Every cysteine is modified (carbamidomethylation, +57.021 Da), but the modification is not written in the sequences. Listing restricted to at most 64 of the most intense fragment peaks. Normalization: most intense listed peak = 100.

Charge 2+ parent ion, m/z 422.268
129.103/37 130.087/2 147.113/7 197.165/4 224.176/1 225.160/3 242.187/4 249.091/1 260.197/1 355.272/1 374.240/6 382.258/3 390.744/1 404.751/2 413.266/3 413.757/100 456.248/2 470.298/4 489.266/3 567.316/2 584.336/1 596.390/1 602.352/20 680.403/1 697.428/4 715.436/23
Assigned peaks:
y1 147.11
y2 260.20
y3 374.24
y4 489.27
y5 602.35
y6 715.44
b2 242.19
b3 355.27
b4 470.30
b5 584.34
b6 697.43
y1-H2O 129.10
y1-NH3 130.09
b2-H2O 224.18
b2-NH3 225.16
b5-NH3 567.32
b6-NH3 680.40
precursor-H2O^2+ 413.27
precursor-NH3^2+ 413.76
internal LLDN 456.25
Assignment: KLLDNIK
Confidence: 99%
Modified residues: none; Formula: C38H70N10O11; Calculated monoisotopic mass: 842.5226 Da; Bond coverage: 6 of 6; Measured neutral mass: 842.521 Da; Order not fixed by the main ion series: none

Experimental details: Recorded for this sample: run type: standard. Fragment ions were generated by HCD. Material: synthetic peptides.